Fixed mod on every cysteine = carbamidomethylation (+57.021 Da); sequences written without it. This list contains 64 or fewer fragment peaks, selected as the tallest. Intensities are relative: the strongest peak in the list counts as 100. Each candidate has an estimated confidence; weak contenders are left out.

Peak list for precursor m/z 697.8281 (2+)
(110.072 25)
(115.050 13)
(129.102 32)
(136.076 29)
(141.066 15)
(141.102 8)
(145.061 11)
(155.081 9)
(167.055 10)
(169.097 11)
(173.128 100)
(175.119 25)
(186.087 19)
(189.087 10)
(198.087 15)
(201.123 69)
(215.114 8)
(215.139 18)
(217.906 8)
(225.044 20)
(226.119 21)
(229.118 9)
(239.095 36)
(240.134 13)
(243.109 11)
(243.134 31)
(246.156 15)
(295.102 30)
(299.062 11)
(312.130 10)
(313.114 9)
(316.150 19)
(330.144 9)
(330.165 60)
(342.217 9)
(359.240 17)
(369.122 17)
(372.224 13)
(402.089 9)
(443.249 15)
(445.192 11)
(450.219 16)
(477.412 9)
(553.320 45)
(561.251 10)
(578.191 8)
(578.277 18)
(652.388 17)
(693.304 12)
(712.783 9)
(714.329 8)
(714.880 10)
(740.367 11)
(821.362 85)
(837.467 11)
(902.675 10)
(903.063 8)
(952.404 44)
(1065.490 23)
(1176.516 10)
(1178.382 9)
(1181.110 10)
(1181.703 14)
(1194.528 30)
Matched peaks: 450.219 = y4; 578.277 = y5; 693.304 = y6; 821.362 = y8; 952.404 = y9; 1065.490 = y10; 1194.528 = y11; 201.123 = b2; 330.165 = b3; 443.249 = b4; 129.102 = y1-H2O; 561.251 = y5-NH3; 1176.516 = y11-H2O; 173.128 = a2
First choice: TVELMGADQSSEK [0.99]
Backbone bonds with an ion: 7 of 12
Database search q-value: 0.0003
Protein's organism: Phaffia rhodozyma
Order taken from the database: T1-V2, G6-A7, S10-K13

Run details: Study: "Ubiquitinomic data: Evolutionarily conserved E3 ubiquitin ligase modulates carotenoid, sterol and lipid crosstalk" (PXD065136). Organism: Phaffia rhodozyma. The sample: strain: CBS 6938; material: cells; time: 12 h culture; extract: K-ε-GG ubiquitin remnant peptide enrichment. Digestion: trypsin. MS instrument: Q Exactive HF-X | fragmentation: HCD.